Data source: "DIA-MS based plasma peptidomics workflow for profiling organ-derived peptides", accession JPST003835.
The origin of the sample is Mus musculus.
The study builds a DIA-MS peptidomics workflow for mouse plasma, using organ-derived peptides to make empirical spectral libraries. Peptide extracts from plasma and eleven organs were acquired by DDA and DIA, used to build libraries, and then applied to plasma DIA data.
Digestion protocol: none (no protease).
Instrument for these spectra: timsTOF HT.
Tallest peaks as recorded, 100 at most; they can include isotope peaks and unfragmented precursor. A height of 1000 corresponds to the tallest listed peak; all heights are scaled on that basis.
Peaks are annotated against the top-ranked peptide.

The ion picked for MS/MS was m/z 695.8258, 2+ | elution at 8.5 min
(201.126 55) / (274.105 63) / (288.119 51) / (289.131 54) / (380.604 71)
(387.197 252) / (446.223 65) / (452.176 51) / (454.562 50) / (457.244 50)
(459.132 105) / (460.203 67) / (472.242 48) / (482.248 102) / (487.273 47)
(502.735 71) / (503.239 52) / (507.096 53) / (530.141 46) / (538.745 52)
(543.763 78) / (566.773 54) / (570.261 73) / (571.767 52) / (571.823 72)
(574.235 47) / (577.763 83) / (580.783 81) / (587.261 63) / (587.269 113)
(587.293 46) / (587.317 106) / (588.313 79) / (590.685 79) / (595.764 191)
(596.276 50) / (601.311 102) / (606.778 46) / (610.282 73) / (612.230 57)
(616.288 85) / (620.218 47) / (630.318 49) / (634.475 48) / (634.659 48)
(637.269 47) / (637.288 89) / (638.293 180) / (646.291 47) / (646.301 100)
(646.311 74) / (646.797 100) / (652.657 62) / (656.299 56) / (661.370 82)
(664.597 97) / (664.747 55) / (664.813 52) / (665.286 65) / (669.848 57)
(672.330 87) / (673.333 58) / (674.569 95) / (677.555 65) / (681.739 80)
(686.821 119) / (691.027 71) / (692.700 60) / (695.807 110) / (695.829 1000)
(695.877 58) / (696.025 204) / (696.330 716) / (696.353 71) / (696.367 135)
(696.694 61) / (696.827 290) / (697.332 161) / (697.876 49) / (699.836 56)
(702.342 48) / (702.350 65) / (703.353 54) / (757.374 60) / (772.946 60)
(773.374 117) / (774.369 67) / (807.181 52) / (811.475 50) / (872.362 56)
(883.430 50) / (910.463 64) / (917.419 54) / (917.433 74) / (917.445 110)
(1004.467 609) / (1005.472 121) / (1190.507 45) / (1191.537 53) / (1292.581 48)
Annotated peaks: p++ 695.829; p++ M+1 696.330; b11 1004.467; y3 387.197; y12++ 595.764; b13++ 638.293; b11 M+1 1005.472; p-H2O++ 686.821; y7 773.374; y5 587.317; y13-H2O++ 637.288; b12++ 580.783; y9 917.433; y10++ 502.735; int. GES 274.105; y12-NH3++ 587.261; b2 201.126; y10++ M+1 503.239; b12-H2O++ 571.767; int. TGE 288.119; y6 702.342; y13++ 646.291; y12 1190.507
Proposed peptides:
  VTGESGSADTVRDP: 0.99
PTMs: none; Cleavages seen: 10 of 13; Precursor neutral mass: 1389.637 Da; Residues the ladder does not order: G3-E4, G6-S7, T10-V11